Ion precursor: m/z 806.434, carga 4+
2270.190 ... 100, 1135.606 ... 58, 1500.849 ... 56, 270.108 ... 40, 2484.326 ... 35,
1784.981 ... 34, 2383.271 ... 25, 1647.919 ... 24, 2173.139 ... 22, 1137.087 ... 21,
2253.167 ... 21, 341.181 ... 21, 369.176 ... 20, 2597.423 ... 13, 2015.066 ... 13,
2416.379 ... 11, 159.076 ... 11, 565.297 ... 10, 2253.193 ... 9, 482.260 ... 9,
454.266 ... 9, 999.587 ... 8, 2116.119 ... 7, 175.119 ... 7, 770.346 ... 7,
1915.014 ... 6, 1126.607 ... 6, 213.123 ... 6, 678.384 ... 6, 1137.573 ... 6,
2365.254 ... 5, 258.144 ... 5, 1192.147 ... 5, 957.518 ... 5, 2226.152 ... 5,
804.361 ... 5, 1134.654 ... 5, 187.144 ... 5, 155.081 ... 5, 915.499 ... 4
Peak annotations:
y20: 2270.190
y20^2: 1135.606
y13: 1500.849
PGD internal: 270.108
y22: 2484.326
y15: 1784.981
y21: 2383.271
y14: 1647.919
y19: 2173.139
y20-NH3: 2253.167
VPGD internal: 369.176
y23: 2597.423
y17: 2015.066
b2: 159.076
PGDVL internal: 482.260
y9: 999.587
y18: 2116.119
y1: 175.119
y20-H2O^2: 1126.607
y21-H2O: 2365.254
b3: 258.144
y21^2: 1192.147
y16^2: 957.518
PG internal: 155.081
Leading candidate: SAVPGDVLTLPGTTEHFPFTRPLTLAELSR
Conf.: 99%
Mods: none
Monoisotopic mass: 3221.7085 Da
Bonds covered: 15 of 29
Order not shown by the fragments: S1-A2, P4-V7, P18-R21, P22-S29

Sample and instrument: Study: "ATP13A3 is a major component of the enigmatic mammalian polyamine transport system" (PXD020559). Taxonomy: Cricetulus griseus. Sample conditions: strain: CHO cells; material: cells; extract: membrane fraction. Proteins were digested with trypsin. Data acquired on Q Exactive HF. Processing: isotope clusters collapsed and converted to charge 1; other peaks left as measured.